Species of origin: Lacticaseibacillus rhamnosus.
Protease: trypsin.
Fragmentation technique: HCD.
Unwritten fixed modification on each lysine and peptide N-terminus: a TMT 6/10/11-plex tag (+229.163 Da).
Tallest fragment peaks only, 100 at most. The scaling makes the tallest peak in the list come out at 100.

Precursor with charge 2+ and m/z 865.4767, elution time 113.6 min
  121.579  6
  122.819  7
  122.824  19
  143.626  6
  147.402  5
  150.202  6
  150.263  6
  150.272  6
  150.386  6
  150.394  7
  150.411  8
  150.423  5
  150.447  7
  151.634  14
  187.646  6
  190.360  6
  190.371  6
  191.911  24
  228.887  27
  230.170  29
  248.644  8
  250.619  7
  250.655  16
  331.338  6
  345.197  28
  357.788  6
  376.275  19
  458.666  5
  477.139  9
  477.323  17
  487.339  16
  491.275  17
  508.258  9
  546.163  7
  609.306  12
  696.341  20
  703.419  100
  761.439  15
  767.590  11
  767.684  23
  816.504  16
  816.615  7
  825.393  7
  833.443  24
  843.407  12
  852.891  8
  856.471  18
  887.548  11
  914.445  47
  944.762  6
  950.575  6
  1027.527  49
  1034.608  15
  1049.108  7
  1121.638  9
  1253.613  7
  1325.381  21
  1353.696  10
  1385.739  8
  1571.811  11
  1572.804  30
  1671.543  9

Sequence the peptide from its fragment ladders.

Given a precursor m/z of 865.4767 and a charge of 2+, the neutral mass equals 1728.939 Da.

y ladder (C-terminus first), start = water + proton (19.018):
y1 376.275: +357.257 = K(+229.16)
y2 477.323: +101.048 = T
y4 703.419: +226.096 = maybe E + P; order not shown
y5 816.504: +113.085 = L/I
y6 887.548: +71.044 = A
y7 1034.608: +147.060 = F
y8 1121.638: +87.030 = S
y10 1385.739: +264.101 = maybe T + Y; order not shown
From the final y ion to the full peptide (MH+): 344.21 = D with the terminal +229.16

b ladder, starting at 1.007 for a proton, read from the N-terminus:
b1 345.197: +344.190 = D with the terminal +229.16
b2 508.258: +163.061 = Y
b3 609.306: +101.048 = T
b4 696.341: +87.035 = S
b5 843.407: +147.066 = F
b6 914.445: +71.038 = A
b7 1027.527: +113.082 = L/I
b9 1253.613: +226.086 = maybe E + P; order not shown
Gap between the last b ion and the whole peptide (MH+, less water): 458.32 = maybe K(+229.16) + T; order not shown

Putting the steps together: DYTSFAL<gap 226.086>TK. This is not a full sequence. L stands for leucine or isoleucine, which have the same mass.

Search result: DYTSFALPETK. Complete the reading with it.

226.086: PE, 226.095 by calculation
The peptide's calculated mass is 1728.934 Da.

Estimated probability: 99%
Assignments: 376.275 is y1 | 477.323 is y2 | 703.419 is y4 | 816.504 is y5 | 887.548 is y6 | 1034.608 is y7 | 1121.638 is y8 | 1385.739 is y10 | 345.197 is b1 | 508.258 is b2 | 609.306 is b3 | 696.341 is b4 | 843.407 is b5 | 914.445 is b6 | 1027.527 is b7 | 1253.613 is b9 | 825.393 is b5-H2O | 856.471 is p-H2O++ | 230.170 is whole tag